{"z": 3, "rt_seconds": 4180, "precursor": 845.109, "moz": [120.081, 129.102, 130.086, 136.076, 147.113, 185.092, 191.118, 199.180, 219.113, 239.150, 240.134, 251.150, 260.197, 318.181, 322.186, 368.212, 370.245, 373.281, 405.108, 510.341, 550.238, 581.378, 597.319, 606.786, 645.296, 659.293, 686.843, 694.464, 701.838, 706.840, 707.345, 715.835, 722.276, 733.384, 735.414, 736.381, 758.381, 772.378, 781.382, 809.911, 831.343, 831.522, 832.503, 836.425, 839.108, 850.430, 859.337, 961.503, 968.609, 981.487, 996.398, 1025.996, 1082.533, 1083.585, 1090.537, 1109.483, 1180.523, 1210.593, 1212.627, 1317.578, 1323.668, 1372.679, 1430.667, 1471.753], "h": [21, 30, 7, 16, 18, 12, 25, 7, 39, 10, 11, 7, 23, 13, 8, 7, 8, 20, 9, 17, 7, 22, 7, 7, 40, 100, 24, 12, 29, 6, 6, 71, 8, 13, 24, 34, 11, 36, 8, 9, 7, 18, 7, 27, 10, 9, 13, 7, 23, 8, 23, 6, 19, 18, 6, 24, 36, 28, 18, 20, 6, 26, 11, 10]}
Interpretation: QKILDALQGNEIGATMDPTKFSR
Probability: 0.90
Mods: none
Calculated mass: 2532.3006 Da
Matched intensity: 15%
Cleavages seen: 8 of 22
Organism: Dicentrarchus labrax
Order not shown by the fragments: Q1-I3, D5-E11, G13-A14, P18-R23
Assignments:
- y_11, 1210.59
- y_6, 735.41
- b_2-H2O²⁺, 120.08
- y_9, 1082.53
- b_2-NH3, 240.13
- b_2-H2O, 239.15
- precursor-H2O³⁺, 839.11
- y_7, 850.43
- b_3, 370.25
- y_8, 981.49
- y_6²⁺, 368.21
- b_11-NH3²⁺, 597.32
- y_12, 1323.67
- y_19²⁺, 1026.00

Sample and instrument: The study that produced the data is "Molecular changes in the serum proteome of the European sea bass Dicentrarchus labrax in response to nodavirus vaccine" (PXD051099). The sample was prepared from Dicentrarchus labrax. The sample: material: blood serum. Peptides were generated by digestion with trypsin. Spectra from Orbitrap Exploris 480.